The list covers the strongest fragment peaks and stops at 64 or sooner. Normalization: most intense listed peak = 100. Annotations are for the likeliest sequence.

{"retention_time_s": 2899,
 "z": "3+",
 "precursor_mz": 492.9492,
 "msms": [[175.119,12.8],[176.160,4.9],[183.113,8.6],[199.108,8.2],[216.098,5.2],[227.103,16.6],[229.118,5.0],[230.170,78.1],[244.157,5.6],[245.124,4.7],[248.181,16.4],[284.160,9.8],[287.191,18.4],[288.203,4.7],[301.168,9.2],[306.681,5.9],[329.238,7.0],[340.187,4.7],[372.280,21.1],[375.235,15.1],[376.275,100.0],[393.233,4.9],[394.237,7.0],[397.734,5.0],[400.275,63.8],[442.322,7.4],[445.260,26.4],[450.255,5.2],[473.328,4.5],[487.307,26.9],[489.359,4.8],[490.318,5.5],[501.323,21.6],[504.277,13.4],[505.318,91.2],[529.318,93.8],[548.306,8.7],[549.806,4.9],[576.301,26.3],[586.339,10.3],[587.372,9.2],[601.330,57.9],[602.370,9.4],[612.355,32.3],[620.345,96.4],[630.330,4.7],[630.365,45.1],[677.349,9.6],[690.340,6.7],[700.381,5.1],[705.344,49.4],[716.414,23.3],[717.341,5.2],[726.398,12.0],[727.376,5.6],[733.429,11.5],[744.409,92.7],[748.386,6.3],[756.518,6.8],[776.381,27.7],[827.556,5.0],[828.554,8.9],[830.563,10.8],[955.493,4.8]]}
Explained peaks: 376.28 y1 +K[TMT6plex]; 505.32 y2 +E; 620.35 y3 +D; 733.43 y4 +L; 287.19 b1 +[TMT6plex]-G; 400.28 b2 +L; 529.32 b3 +E; 630.37 b4 +T; 744.41 b5 +N; 487.31 y2-H2O; 244.16 y2-H2O++; 612.36 b4-H2O; 726.40 b5-H2O; 727.38 b5-NH3; 955.49 b7-NH3; 372.28 a2; 501.32 a3; 602.37 a4; 716.41 a5; 216.10 internal TN; 229.12 internal LD; 230.17 intact tag
Leading candidate: [TMT6plex]-GLETNLDEK[TMT6plex] (very high, 99%)
Modified residues: a TMT 6/10/11-plex tag on the N-terminus and a TMT 6/10/11-plex tag on K9 | Intensity explained: 64% | Bond coverage: 8 of 8 | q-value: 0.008 | Protein: Liprin-alpha, isoform E (Liprin-alpha, M9PCD4) | Residues: 422-430 | Measured neutral mass: 1475.826 Da | Residues the ladder does not order: none

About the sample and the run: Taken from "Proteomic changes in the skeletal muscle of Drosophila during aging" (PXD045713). Organism of origin: Drosophila melanogaster. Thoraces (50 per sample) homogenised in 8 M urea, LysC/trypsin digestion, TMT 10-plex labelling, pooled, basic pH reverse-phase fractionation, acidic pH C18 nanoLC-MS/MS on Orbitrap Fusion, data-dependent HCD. Recorded for this sample: run type: fraction series; strain: w1118; material: thorax (skeletal muscle), male; mixed conditions: age 1 week and 8 weeks; fraction: 7. Digestion enzyme: trypsin. Recorded with HCD fragmentation (instrument: Orbitrap Fusion).